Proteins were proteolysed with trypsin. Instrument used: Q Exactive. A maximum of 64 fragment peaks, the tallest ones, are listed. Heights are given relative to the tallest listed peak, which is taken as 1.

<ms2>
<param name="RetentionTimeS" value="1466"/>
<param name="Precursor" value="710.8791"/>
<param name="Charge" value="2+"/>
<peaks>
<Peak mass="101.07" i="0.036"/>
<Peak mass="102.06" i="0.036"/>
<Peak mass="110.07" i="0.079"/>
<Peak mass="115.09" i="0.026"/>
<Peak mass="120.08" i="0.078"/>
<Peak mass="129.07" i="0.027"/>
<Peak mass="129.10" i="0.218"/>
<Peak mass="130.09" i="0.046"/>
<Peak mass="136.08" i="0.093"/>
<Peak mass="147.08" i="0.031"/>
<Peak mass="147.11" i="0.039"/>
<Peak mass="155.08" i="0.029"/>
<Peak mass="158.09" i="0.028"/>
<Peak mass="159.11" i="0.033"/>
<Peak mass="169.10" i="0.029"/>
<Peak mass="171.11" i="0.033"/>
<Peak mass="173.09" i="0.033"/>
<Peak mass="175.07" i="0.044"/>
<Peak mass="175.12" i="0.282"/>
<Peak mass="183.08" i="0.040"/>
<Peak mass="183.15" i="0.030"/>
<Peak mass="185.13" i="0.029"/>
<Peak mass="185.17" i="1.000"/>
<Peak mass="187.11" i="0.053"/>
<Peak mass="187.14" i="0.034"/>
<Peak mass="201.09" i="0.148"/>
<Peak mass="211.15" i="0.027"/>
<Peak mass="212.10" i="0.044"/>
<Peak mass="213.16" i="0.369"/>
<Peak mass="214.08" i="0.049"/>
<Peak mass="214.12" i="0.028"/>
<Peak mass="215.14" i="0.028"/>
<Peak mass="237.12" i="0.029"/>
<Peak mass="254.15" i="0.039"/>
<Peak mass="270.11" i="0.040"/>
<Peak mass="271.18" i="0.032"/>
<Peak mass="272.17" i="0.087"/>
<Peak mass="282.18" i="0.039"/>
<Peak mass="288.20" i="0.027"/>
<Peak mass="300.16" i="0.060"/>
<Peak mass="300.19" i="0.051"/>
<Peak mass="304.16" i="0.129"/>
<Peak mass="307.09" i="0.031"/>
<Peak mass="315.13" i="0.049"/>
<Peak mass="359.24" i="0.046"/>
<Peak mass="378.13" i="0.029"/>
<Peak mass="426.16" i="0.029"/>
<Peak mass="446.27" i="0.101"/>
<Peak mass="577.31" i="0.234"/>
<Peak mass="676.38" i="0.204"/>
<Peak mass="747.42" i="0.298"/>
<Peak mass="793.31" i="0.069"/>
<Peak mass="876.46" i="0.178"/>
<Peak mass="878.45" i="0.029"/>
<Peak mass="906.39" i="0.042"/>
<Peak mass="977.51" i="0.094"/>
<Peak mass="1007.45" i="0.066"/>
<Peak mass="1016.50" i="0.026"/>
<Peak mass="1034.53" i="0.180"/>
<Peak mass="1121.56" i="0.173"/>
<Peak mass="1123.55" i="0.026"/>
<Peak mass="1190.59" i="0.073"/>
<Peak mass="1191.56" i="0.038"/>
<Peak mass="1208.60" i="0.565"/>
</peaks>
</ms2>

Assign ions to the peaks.
E immonium at 102.06, int. SS-CO at 147.08, y1-NH3 at 158.09, int. VS-CO at 159.11, int. VS-H2O at 169.10, int. AV at 171.11, int. EA-CO at 173.09, int. SS at 175.07, y1 at 175.12, int. EA-H2O at 183.08, int. AI at 185.13, a2 at 185.17, int. VS at 187.11, int. EA at 201.09, b2 at 213.16, y2-NH3 at 271.18, b3-H2O at 282.18, y2 at 288.20, int. EAV at 300.16, b3 at 300.19, y3 at 359.24, y4 at 446.27, y5 at 577.31, y6 at 676.38, y7 at 747.42, y8 at 876.46, y9 at 977.51, y10 at 1034.53, y11 at 1121.56, y12-H2O at 1190.59, y12-NH3 at 1191.56, y12 at 1208.60

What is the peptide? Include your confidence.
LVSSGTEAVMSAIR
Probability: 0.99
Could also be: n/a